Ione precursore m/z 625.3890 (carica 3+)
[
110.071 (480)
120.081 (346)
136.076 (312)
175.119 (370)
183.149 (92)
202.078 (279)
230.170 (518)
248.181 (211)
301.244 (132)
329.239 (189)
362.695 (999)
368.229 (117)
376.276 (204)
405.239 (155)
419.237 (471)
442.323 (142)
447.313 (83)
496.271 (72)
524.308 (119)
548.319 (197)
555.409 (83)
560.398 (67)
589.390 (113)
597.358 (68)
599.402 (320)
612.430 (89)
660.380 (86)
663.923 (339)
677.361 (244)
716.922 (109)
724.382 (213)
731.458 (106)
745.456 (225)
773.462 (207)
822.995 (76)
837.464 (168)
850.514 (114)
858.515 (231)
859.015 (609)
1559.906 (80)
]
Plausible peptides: no reliable match
Observed mass: 1873.145 Da

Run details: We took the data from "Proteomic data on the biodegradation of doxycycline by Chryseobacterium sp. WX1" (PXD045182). Biological source: Chryseobacterium sp. P567. Conditions of this sample: strain: WX1; material: cells; time: 24 h; medium: doxycycline degradation medium. Enzyme: trypsin. The measurements used Orbitrap Exploris 480 as the mass spectrometer and HCD for fragmentation.